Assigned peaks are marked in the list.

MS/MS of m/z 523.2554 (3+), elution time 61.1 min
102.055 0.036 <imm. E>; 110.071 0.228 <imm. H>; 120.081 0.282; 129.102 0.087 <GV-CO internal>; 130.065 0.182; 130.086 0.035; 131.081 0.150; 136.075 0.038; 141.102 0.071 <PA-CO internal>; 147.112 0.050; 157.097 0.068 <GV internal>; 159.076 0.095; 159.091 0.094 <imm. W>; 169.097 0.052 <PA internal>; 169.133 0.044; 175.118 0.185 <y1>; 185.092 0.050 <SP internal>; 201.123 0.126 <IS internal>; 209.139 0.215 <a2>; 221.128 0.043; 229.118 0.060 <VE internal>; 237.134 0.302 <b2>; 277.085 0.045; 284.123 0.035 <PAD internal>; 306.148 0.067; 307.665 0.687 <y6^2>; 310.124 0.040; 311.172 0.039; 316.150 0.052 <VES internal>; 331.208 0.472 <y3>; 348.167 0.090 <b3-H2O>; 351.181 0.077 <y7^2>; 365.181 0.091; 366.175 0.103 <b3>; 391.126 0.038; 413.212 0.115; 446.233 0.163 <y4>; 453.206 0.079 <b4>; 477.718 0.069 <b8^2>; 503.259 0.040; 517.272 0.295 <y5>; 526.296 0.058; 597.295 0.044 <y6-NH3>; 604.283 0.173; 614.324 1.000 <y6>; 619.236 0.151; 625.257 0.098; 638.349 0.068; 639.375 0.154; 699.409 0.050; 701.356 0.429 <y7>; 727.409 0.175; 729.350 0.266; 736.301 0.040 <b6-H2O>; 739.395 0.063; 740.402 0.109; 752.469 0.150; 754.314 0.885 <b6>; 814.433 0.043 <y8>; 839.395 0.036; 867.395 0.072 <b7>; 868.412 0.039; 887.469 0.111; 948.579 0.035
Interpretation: HVESWDISPADGVR (confident)
Chemical formula: C68H102N20O23 | Theoretical neutral mass: 1566.7427 Da | Precursor error: +1.1 ppm | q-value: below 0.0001 | Protein match: NTF2-like domain-containing protein (Mp_1g14720, A0AAF6AQ80) | Protein positions: 222-235 | Observed mass: 1566.744 Da

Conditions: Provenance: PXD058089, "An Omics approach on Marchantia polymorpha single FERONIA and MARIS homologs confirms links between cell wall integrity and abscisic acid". Material from Marchantia polymorpha was analysed. Conditions of this sample: run type: fraction series; material: thallus with rhizoids; pooled conditions: Tak-1, Tak-2, Mpfer-1, Mpmri-1; extract: strong cation exchange fractionation; fraction: SCX fraction 8. Protease: trypsin. The instrument was Q Exactive Plus, and the fragmentation method was HCD.